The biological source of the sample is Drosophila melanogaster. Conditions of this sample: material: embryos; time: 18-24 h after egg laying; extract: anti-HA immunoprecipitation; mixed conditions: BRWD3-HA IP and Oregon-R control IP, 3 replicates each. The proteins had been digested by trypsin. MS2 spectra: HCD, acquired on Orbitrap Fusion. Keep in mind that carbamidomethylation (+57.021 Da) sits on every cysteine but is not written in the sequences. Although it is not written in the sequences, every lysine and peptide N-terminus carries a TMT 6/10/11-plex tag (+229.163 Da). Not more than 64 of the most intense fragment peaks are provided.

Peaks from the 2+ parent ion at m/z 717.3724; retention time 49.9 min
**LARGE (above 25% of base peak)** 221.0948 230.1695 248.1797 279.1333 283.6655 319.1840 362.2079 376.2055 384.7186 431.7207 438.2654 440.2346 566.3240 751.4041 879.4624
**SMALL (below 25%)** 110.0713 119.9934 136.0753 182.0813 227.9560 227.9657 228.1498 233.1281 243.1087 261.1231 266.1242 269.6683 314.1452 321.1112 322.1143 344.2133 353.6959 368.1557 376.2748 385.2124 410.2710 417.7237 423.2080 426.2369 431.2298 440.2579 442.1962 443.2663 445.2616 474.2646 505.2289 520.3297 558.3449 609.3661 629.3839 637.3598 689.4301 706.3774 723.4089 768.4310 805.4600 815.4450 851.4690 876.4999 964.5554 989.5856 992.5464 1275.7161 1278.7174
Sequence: AHQANQIYPY
Confidence: 99%
Mass error: +0.0 ppm
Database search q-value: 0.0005
Protein: Dynein heavy chain, cytoplasmic (Dhc64C, P37276)
Protein positions: 762-771
Taxon: Drosophila melanogaster
Order not fixed by the main ion series: A1-H2
Fragment assignments: imm. H (110.0713) | imm. Y (136.0753) | y1+ (182.0813) | tag ion (230.1695) | internal-NQ (243.1087) | y2-H2O+ (261.1231) | internal-HQ (266.1242) | y2+ (279.1333) | internal-QAN (314.1452) | b5++ (376.2055) | a2+ (410.2710) | b6-H2O++ (431.2298) | b6-NH3++ (431.7207) | b2+ (438.2654) | b6++ (440.2346) | y3+ (442.1962) | b3+ (566.3240) | a4+ (609.3661) | b4+ (637.3598) | a5+ (723.4089) | b5+ (751.4041) | a6+ (851.4690) | b6+ (879.4624) | a7+ (964.5554) | b7+ (992.5464)